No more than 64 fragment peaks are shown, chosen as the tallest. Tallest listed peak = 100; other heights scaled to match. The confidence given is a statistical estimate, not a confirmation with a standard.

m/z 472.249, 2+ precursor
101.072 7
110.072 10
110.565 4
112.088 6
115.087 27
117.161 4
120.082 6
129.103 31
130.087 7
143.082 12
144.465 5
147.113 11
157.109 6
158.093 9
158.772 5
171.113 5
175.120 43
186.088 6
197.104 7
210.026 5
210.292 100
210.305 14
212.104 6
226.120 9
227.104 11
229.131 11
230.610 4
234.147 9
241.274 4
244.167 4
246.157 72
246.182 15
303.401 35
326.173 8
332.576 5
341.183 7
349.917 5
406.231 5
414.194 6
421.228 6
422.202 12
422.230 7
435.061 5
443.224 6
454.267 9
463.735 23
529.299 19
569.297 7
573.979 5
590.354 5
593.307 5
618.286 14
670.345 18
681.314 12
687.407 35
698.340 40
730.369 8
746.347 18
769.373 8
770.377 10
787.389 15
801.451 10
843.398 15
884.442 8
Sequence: RGHAFEAR, 99%
Modified residues: none; Calculated monoisotopic mass: 942.4784 Da; Share of listed intensity explained: 36%; Backbone bonds with an ion: 7 of 7; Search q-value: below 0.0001; From protein: GM14617p (Mccc1, Q9V9T5); Location: 357-364; Observed mass: 942.483 Da
Ions assigned: 175.120 -> y1, 246.157 -> y2, 593.307 -> y5, 730.369 -> y6, 787.389 -> y7, 422.230 -> b4, 569.297 -> b5, 698.340 -> b6, 769.373 -> b7, 157.109 -> y1-H2O, 158.093 -> y1-NH3, 229.131 -> y2-NH3, 197.104 -> b2-NH3, 681.314 -> b6-NH3, 670.345 -> a6, 463.735 -> precursor-NH3^2, 110.072 -> immonium H, 112.088 -> immonium R-NH3, 120.082 -> immonium F

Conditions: The analysed material came from Drosophila melanogaster. Digestion of the proteins employed trypsin. MS2 fragmentation method: HCD.